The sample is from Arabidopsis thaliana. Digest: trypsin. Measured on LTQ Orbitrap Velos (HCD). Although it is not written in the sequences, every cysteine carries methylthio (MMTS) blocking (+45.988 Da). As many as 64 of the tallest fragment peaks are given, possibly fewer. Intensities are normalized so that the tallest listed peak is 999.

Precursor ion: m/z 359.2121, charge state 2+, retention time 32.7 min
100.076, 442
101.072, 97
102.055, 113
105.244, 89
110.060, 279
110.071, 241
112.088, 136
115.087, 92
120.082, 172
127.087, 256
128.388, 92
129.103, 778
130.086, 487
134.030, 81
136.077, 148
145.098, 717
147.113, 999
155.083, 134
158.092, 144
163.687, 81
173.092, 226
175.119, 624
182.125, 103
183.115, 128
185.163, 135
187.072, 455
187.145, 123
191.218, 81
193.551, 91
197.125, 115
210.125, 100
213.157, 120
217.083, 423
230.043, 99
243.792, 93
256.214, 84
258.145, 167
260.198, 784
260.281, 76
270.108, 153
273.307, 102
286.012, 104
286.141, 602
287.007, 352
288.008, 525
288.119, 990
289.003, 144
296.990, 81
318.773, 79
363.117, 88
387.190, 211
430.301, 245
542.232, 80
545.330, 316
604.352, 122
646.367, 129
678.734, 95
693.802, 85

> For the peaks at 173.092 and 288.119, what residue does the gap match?
Subtraction gives 115.027, which matches the residue mass of aspartate (D) (115.027).

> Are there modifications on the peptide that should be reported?
Negative.

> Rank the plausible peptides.
ATDAVIK
Probability: 98%

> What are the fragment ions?
y1-18 (129.103) | y1-17 (130.086) | a2 (145.098) | y1 (147.113) | b2-18 (155.083) | b2 (173.092) | y2 (260.198) | b3-18 (270.108) | DAV internal (286.141) | b3 (288.119) | TDAV internal (387.190) | y4 (430.301) | y5 (545.330)

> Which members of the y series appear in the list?
y1, y2, y4 and y5.

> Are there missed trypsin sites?
Zero missed sites.

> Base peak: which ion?
m/z 147.113 represents y1, namely the last residue (K), charge 1+.

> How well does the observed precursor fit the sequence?
The m/z should be 359.2107 in theory, so the error is +3.9 ppm.